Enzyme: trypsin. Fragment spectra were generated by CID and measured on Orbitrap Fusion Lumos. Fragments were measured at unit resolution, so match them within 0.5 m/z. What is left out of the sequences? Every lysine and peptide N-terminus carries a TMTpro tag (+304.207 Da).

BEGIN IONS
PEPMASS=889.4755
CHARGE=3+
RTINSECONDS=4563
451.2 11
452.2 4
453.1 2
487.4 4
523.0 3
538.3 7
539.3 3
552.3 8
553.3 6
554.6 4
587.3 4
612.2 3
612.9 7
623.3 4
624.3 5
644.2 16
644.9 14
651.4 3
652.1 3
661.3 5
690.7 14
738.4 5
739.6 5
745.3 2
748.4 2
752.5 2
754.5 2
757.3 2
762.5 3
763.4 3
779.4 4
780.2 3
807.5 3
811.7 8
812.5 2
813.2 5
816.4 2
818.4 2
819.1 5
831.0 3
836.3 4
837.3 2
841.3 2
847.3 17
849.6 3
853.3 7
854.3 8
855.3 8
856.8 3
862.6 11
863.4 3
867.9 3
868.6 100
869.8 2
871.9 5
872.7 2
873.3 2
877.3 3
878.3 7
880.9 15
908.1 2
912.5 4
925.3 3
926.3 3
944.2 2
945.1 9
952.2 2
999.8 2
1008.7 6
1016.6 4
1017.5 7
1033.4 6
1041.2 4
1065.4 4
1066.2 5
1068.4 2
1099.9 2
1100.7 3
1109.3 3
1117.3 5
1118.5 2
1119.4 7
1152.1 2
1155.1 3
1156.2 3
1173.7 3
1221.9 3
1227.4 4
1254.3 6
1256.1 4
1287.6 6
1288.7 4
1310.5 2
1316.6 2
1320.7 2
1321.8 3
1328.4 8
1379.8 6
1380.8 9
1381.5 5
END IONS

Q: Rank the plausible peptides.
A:
  SILAM(ox)HAQDPQM(ox)LDQLSK - very high, 98%

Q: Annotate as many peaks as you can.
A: [(451.2, "y1"), (452.2, "y1 iso1"), (538.3, "y2"), (539.3, "y2 iso1"), (644.2, "b9++"), (651.4, "y3"), (690.7, "y9++"), (779.4, "y4"), (836.3, "b5"), (837.3, "b5 iso1"), (847.3, "y12++"), (1287.6, "b9"), (1288.7, "b9 iso1"), (1379.8, "y9")]

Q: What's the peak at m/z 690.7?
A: The ion at m/z 690.7 is y9++, corresponding to the last 9 residues (PQMLDQLSK), charge 2+.

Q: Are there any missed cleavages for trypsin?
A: No, none.

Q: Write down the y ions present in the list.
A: y1, y2, y3, y4, y9 and y12.